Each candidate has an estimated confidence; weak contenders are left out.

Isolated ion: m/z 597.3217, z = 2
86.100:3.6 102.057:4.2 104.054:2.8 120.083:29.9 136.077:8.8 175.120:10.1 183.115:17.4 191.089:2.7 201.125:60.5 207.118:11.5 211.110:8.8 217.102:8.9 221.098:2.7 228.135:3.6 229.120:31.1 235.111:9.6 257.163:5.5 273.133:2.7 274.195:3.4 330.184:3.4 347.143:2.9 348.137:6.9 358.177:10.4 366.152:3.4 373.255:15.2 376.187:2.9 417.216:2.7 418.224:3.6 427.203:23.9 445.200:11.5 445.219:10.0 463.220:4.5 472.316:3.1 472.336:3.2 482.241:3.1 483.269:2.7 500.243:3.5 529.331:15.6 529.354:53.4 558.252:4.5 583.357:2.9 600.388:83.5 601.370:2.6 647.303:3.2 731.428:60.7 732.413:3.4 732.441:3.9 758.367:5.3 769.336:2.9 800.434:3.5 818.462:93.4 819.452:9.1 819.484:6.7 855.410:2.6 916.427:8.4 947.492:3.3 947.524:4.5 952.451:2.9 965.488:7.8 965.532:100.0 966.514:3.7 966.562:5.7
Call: EVFSMAGVVVR (99%)
Mods: none; Elemental formula: C53H88N14O15S; Precursor error: +1.2 ppm; Matched intensity: 72%; Protein match: Heterogeneous nuclear ribonucleoprotein M (HNRNPM, P52272); Organism: Homo sapiens; Neutral mass: 1192.629 Da
Matched peaks: 102.057 a1, 104.054 immonium M, 120.083 immonium F, 175.120 y1, 201.125 a2, 211.110 b2-18, 228.135 internal-AGV, 229.120 b2, 235.111 internal-FS, 257.163 y2-17, 347.143 internal-SMAG, 358.177 b3-18, 366.152 internal-FSM, 373.255 y3, 376.187 b3, 463.220 b4, 483.269 y9^2, 529.354 y5, 583.357 y6-17, 600.388 y6, 731.428 y7, 818.462 y8, 947.524 y9-18, 965.532 y9

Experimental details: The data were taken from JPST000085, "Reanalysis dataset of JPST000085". Species sampled: Homo sapiens. Deep single-shot proteome profiling of a human induced pluripotent stem cell line using a two-meter monolithic silica C18 capillary column without prefractionation. There are no experimental groups; runs appear to be repeated analyses of three samples. Digestion of the proteins employed trypsin. MS/MS acquired on TripleTOF 5600.